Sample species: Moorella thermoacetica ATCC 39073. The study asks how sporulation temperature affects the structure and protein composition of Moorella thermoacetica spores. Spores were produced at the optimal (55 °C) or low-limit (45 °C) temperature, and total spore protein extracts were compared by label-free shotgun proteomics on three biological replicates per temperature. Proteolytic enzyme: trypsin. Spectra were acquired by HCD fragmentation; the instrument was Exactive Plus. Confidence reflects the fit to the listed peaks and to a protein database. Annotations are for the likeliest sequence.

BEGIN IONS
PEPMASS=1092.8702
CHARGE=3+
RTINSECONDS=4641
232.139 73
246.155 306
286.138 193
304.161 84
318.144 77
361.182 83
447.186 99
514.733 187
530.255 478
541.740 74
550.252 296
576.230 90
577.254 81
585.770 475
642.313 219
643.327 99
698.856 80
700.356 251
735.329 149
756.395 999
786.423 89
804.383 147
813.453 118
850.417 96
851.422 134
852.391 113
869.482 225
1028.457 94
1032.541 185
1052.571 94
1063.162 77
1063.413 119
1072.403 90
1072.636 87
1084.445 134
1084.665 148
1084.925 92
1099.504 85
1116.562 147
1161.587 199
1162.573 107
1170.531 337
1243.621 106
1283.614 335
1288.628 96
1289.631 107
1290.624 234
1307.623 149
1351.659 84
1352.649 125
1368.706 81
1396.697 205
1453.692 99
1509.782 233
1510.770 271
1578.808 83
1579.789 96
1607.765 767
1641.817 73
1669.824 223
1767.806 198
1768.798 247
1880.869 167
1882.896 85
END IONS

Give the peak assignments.
y2 246.155, y3 361.182, y7 756.395, y8 869.482, y9 1032.541, y10 1161.587, y11 1290.624, y12 1453.692, y14 1607.765, y14++ 804.383, y15 1767.806, y16 1880.869, b9 1028.457, b9++ 514.733, b10 1099.504, b10++ 550.252, b11 1170.531, b11++ 585.770, b12 1283.614, b12++ 642.313, b13 1396.697, b13++ 698.856, b14 1509.782, b15 1669.824, y20-NH3++ 1116.562, b10-NH3++ 541.740, b11-NH3++ 577.254, a13 1368.706, a15 1641.817, internal PGY 318.144, internal PGYE 447.186, internal PGYEE 576.230, y15 13C 1768.798

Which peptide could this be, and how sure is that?
EGREEELNAAALILC[+57.0215]PGYEEYLPANLDAR (near certain, 99%)